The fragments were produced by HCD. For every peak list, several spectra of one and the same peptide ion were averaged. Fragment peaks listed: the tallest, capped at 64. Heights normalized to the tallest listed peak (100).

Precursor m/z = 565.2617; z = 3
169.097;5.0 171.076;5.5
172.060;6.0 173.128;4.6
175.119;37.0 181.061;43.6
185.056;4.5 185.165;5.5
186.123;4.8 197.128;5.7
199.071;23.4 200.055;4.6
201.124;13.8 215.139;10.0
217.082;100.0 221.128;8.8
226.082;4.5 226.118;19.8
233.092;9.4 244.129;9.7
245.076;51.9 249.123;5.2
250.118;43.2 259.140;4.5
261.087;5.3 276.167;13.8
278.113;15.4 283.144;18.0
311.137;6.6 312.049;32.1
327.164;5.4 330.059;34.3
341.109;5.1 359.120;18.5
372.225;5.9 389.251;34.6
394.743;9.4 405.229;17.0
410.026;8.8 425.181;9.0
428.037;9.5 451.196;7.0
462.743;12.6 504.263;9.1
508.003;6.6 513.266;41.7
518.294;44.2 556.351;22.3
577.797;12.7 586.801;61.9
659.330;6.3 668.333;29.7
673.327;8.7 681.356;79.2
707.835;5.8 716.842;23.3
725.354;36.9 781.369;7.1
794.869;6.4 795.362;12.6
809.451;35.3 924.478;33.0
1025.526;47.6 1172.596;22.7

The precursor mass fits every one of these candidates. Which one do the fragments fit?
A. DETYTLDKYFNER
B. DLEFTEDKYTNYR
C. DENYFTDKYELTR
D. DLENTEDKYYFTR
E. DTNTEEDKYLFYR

Option C, DENYFTDKYELTR.

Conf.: 99%
Marked peaks:
mz,ion
175.119,y1+
186.123,y3-H2O++
197.128,int. LT-H2O
215.139,int. LT
217.082,a2+
221.128,int. FT-CO
244.129,int. DK
245.076,b2+
249.123,int. FT
250.118,int. NY-CO
259.140,y2-NH3+
276.167,y2+
278.113,int. NY
283.144,int. YF-CO
311.137,int. YF
341.109,b3-H2O+
359.120,b3+
372.225,y3-NH3+
389.251,y3+
405.229,y6++
425.181,int. NYF
462.743,y7++
504.263,y8-H2O++
513.266,y8++
518.294,y4+
577.797,y9-H2O++
586.801,y9++
659.330,y10-H2O++
668.333,y10++
681.356,y5+
716.842,y11-NH3++
725.354,y11++
781.369,y12-NH3++
809.451,y6+
924.478,y7+
1025.526,y8+
1172.596,y9+